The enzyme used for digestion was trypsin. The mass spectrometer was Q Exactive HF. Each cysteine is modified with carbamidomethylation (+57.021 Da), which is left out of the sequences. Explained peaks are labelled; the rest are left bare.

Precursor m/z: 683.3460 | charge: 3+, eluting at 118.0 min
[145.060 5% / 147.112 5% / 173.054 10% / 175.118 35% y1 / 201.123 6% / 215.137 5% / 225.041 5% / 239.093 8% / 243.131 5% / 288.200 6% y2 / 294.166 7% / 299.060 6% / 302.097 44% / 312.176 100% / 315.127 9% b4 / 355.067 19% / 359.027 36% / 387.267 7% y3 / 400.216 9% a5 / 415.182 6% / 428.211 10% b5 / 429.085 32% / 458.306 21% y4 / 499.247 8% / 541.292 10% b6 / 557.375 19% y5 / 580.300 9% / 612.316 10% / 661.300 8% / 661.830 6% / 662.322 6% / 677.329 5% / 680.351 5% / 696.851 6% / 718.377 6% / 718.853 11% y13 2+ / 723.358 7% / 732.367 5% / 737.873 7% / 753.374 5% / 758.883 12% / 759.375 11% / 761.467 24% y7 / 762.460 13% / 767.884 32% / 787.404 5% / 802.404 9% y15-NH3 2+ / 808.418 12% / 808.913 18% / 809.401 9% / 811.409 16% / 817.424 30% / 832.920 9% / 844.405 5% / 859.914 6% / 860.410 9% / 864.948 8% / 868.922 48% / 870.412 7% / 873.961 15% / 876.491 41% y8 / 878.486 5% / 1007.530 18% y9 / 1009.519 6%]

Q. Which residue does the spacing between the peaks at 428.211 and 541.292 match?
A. The spacing of 113.081 matches leucine or isoleucine (L/I), whose residue mass is 113.084.

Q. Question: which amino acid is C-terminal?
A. R, that is, arginine.

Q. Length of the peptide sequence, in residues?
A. Its length is 20 residues.

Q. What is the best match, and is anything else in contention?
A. AGADIIAPSNMMDGFVAVIR (0.99)